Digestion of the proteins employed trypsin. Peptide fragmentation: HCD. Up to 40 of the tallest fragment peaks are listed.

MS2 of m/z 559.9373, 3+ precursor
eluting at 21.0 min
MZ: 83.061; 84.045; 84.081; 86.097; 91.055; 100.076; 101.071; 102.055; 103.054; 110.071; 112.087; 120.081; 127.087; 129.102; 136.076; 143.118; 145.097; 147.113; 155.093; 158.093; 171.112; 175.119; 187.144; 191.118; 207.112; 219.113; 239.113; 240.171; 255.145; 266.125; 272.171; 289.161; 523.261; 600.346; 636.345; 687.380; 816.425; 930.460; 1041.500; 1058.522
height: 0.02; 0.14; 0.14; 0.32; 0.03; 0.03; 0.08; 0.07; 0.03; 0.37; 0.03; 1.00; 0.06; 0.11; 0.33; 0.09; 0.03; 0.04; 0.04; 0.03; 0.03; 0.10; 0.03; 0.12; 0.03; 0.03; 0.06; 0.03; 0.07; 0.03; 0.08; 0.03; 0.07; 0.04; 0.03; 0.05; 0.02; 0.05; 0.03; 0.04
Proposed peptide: FAYTHQNESSLQPR - 99%
Modified residues: none; Formula: C73H108N22O24; Calculated monoisotopic mass: 1676.7907 Da; Intensity explained: 78%; Observed mass: 1676.790 Da
Fragment ions:
84.045,immonium E-18
86.097,immonium L/I
101.071,immonium Q
102.055,immonium E
110.071,immonium H
112.087,immonium R-17
120.081,immonium F
136.076,immonium Y
158.093,y1-17
175.119,y1
191.118,a2
219.113,b2
239.113,TH internal
255.145,y2-17
266.125,HQ internal
272.171,y2
600.346,y5
687.380,y6
816.425,y7
930.460,y8
1041.500,y9-17
1058.522,y9